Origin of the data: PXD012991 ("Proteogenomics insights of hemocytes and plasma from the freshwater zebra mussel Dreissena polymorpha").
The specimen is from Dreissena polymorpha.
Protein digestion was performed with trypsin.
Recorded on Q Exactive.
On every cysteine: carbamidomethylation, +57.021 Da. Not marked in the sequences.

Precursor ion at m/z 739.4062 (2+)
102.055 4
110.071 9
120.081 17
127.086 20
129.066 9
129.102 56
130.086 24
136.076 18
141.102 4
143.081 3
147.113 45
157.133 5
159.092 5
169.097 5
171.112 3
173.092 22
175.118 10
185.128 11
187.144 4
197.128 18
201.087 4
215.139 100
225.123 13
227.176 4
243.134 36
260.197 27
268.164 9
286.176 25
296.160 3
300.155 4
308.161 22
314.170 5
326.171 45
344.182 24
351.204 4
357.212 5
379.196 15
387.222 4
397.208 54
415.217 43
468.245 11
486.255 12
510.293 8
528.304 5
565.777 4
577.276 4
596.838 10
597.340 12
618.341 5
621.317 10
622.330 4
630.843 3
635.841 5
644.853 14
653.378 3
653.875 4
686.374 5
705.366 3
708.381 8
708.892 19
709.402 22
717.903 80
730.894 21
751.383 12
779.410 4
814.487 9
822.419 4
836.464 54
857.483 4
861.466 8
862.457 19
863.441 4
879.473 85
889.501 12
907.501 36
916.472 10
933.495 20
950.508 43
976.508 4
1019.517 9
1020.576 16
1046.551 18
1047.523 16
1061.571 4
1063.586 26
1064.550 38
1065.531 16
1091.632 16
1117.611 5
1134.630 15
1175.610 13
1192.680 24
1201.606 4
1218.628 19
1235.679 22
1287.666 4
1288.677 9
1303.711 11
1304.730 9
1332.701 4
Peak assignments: E immonium at 102.06, F immonium at 120.08, y(1)+ at 175.12, int(ELA-H2O) at 296.16, int(ELA) at 314.17, b(3)-H2O+ at 326.17, b(3)+ at 344.18, a(4)+ at 387.22, b(4)-H2O+ at 397.21, b(4)+ at 415.22, b(5)-H2O+ at 510.29, b(5)+ at 528.30, prec-NH3++ at 730.89, y(7)-NH3+ at 933.50, y(7)+ at 950.51, b(9)+ at 1046.55, y(8)+ at 1063.59, y(9)-NH3+ at 1117.61, y(9)+ at 1134.63, b(10)+ at 1175.61, b(11)+ at 1303.71
Peptide matches:
- TELAISQFREKR (prob. 80%)
- TLEAISQFREKR (prob. 5%)
The peaks leave doubt about the order of one residue pair.